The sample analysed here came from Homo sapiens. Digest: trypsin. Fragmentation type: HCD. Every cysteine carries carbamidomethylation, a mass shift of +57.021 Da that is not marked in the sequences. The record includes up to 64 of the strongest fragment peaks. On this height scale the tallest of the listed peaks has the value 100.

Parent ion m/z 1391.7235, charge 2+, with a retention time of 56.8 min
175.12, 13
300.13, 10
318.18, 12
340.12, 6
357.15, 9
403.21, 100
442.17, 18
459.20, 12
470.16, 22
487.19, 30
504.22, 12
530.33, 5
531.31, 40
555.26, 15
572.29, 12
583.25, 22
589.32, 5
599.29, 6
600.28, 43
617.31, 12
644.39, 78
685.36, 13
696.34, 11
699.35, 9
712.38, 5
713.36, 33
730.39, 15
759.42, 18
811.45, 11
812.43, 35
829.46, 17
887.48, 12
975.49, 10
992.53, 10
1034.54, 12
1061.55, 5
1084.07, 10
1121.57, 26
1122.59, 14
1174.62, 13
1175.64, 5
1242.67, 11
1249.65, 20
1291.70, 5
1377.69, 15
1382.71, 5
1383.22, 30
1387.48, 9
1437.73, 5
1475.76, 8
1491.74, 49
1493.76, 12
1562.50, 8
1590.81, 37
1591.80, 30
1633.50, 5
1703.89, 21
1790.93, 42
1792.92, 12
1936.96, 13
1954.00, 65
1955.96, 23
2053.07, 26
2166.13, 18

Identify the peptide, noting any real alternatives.
NGQGFILVYSLVNQQSFQDIKPMR, 99%

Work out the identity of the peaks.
[(175.12, "y1"), (403.21, "y3"), (531.31, "y4"), (644.39, "y5"), (759.42, "y6"), (887.48, "y7"), (1034.54, "y8"), (1121.57, "y9"), (1249.65, "y10"), (1377.69, "y11"), (1491.74, "y12"), (1590.81, "y13"), (1703.89, "y14"), (1790.93, "y15"), (1954.00, "y16"), (2053.07, "y17"), (2166.13, "y18"), (300.13, "b3"), (357.15, "b4"), (504.22, "b5"), (617.31, "b6"), (730.39, "b7"), (829.46, "b8"), (992.53, "b9"), (1291.70, "b12"), (1936.96, "y16-NH3"), (340.12, "b4-NH3"), (487.19, "b5-NH3"), (599.29, "b6-H2O"), (600.28, "b6-NH3"), (712.38, "b7-H2O"), (713.36, "b7-NH3"), (811.45, "b8-H2O"), (812.43, "b8-NH3"), (975.49, "b9-NH3"), (1061.55, "b10-H2O"), (1174.62, "b11-H2O"), (1382.71, "p-H2O(2+)"), (1383.22, "p-NH3(2+)"), (318.18, "internal-GFI")]

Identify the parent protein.
Ras-related protein Rap-2a (RAP2A, P10114), residues 74 to 97 (shared; other genes: 2).

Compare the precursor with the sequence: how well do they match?
Compared with the calculated m/z (1391.7209), the error amounts to +1.9 ppm.

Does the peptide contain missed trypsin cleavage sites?
There are none.

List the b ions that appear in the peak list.
b3, b4, b5, b6, b7, b8, b9 and b12.